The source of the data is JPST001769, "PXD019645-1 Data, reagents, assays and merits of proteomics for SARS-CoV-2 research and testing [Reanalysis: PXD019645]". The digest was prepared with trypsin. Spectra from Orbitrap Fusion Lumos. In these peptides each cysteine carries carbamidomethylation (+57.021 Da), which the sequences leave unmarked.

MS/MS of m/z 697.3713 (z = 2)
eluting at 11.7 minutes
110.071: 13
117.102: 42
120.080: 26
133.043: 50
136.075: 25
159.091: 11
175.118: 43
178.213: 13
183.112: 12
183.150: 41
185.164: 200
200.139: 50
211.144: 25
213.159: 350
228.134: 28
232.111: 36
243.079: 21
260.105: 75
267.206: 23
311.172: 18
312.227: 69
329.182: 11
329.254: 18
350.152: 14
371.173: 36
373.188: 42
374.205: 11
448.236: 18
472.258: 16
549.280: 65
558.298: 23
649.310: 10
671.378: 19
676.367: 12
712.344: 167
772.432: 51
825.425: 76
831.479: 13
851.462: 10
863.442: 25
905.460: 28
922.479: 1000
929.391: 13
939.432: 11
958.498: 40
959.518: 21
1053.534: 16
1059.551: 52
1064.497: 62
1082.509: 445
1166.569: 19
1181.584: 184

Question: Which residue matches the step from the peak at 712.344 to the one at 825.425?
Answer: The gap comes to 113.081. The residue that fits is leucine or isoleucine (L/I), residue mass 113.084.

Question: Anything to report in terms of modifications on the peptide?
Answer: No modification to report.

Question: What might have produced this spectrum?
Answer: {"VLVCPIYTCLR": "almost certain, 99%"}

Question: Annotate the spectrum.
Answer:
922.48 → y7
1082.51 → y8
213.16 → b2
185.16 → a2
1181.58 → y9
712.34 → y5
825.43 → y6
260.11 → int(VC)
312.23 → b3
549.28 → y4
1064.50 → y8-H2O
133.04 → imm(C(cam))
175.12 → y1
373.19 → int(LVC)
183.15 → int(PI-CO)
232.11 → int(VC-CO)
371.17 → int(CPI)
905.46 → y7-NH3
136.08 → imm(Y)
211.14 → int(PI)
448.24 → y3
472.26 → b4
374.21 → int(PIY)

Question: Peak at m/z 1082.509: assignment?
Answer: The ion at m/z 1082.509 is y8, corresponding to the last 8 residues (CPIYTCLR), charge 1+.

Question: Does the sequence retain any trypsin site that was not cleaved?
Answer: No missed cleavages.

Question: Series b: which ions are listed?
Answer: b2, b3 and b4.